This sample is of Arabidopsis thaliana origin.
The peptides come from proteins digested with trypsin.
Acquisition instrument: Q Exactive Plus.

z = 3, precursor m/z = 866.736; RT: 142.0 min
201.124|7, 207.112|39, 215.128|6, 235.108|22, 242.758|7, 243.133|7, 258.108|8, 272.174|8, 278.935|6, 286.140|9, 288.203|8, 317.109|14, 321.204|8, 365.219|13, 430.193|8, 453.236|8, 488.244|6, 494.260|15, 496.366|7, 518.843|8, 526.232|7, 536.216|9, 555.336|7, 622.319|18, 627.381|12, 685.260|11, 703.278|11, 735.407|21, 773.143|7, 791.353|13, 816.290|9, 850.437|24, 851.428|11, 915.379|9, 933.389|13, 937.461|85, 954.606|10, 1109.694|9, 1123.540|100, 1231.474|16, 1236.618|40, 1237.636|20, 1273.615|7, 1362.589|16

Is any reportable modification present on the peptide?
Modifications to report: none.

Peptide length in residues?
22 amino acid residues.

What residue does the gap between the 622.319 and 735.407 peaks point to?
With a residue mass of 113.084, leucine or isoleucine (L/I) matches the gap of 113.088.

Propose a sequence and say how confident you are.
1. SFSSYMMVDSNILWSDIQEFAK 99%

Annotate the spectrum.
- 365.219: y(3)
- 494.260: y(4)
- 622.319: y(5)
- 735.407: y(6)
- 850.437: y(7)
- 937.461: y(8)
- 1123.540: y(9)
- 1236.618: y(10)
- 235.108: b(2)
- 703.278: b(6)
- 933.389: b(8)
- 1362.589: b(12)
- 201.124: y(2)-NH3
- 685.260: b(6)-H2O
- 816.290: b(7)-H2O
- 915.379: b(8)-H2O
- 1231.474: b(11)-H2O
- 207.112: a(2)
- 258.108: internal-QE
- 317.109: internal-DSN
- 430.193: internal-DSNI

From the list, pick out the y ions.
y3, y4, y5, y6, y7, y8, y9 and y10.